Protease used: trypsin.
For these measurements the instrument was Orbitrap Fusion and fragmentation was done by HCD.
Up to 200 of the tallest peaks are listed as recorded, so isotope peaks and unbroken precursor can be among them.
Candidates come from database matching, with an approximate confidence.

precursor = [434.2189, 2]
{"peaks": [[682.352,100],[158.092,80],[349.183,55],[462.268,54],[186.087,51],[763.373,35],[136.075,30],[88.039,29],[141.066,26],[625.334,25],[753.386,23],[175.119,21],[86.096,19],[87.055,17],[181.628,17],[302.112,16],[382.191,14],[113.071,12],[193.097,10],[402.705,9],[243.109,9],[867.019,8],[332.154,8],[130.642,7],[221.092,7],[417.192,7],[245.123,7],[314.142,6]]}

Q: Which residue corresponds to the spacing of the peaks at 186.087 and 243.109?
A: They sit 57.022 apart, and that matches glycine (G) (residue mass 57.021).

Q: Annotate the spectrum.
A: 682.35: y6; 158.09: a2; 349.18: y3; 462.27: y4; 186.09: b2; 136.08: imm Y; 625.33: y5; 753.39: y7; 175.12: y1; 86.10: imm L/I; 87.06: a1; 193.10: internal GY-28; 243.11: b3; 332.15: y3-17; 221.09: internal GY; 245.12: y2-17

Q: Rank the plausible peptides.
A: NAGYISSR
Certainty: confident, 99%
Competing matches: none close